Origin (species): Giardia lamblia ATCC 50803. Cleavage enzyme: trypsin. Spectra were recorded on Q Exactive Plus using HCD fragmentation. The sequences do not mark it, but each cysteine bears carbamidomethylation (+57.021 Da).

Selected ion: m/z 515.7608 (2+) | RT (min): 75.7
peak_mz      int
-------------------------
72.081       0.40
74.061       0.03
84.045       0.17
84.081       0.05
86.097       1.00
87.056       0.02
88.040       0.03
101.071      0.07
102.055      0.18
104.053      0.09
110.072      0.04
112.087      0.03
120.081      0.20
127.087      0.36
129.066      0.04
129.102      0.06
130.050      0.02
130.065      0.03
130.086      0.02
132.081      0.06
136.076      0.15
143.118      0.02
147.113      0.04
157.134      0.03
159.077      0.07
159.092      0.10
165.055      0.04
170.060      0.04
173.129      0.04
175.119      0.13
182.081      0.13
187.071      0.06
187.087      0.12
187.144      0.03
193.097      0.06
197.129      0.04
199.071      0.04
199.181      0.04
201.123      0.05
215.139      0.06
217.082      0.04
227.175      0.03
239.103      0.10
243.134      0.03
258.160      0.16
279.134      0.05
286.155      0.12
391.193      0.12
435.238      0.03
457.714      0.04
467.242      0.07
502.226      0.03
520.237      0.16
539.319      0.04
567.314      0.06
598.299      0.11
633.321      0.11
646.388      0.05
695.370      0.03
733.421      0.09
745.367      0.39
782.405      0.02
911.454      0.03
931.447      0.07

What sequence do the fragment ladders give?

The precursor has m/z 515.7608 and charge 2+, which gives a neutral mass of 1029.507 Da.

y series, reading in from the C-terminus, initial value water plus a proton (19.018):
y1 182.081: +163.063 = Y
y2 279.134: +97.053 = P
y3 435.238: +156.104 = R
y4 598.299: +163.061 = Y
y5 745.367: +147.068 = F
y6 931.447: +186.080 = W
Going from the last y ion to the whole peptide (MH+): 99.07 = V

Sequence matched: VWFYRPY (theoretical mass 1029.507 Da).

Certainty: near certain
Identified fragments: 72.081 [V immonium]; 112.087 [R-17 immonium]; 120.081 [F immonium]; 136.076 [Y immonium]; 159.092 [W immonium]; 182.081 [y1]; 258.160 [a2]; 279.134 [y2]; 286.155 [b2]; 435.238 [y3]; 457.714 [y6-17^2]; 467.242 [int(FYR)]; 598.299 [y4]; 745.367 [y5]; 931.447 [y6]